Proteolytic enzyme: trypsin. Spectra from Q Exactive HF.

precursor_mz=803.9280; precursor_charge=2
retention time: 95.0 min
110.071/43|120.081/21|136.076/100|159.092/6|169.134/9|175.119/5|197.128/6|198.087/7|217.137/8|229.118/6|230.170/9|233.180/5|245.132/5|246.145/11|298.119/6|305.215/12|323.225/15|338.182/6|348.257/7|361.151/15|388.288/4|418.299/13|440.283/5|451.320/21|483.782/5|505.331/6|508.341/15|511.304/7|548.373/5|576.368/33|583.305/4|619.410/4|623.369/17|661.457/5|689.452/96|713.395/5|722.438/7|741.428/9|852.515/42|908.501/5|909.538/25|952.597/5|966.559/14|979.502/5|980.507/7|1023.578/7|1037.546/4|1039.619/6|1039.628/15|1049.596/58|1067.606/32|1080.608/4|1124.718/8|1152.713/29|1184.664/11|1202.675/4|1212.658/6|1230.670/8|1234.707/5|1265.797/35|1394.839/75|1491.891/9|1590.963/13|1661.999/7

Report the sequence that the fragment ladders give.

Neutral precursor mass: 1605.841 Da, from m/z 803.9280 at charge 2+.

The b-ion series, read from the N-terminus, with a start of 1.007 (one proton):
b1 418.299: +417.292 = L/I with the terminal +304.21
b2 505.331: +87.032 = S
b3 576.368: +71.037 = A
b4 689.452: +113.084 = L/I
b5 852.515: +163.063 = Y
b6 909.538: +57.023 = G
b7 966.559: +57.021 = G
b8 1067.606: +101.047 = T
b9 1230.670: +163.064 = Y
Subtract the last b ion from the whole peptide (MH+, less water): 358.17 = a gap that this step does not resolve

Combined: [TMTpro]-LSALYGGTY<gap 358.17>. These steps give only the mass of each gap. L = Leu or Ile.

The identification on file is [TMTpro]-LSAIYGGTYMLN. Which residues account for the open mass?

Gap 358.17 -> MLN (358.167)
Peptide mass: 1605.840 Da (calculated).

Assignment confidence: 0.99
Assigned peaks: imm. Y 136.076 | internal-ML-CO 217.137 | y2-NH3 229.118 | internal-ML 245.132 | y2 246.145 | whole tag 305.215 | b1 418.299 | b2 505.331 | a3 548.373 | b3 576.368 | a4 661.457 | b4 689.452 | b5 852.515 | b6 909.538 | b7 966.559 | b8-H2O 1049.596 | b8 1067.606 | a9 1202.675 | b9-H2O 1212.658 | b9 1230.670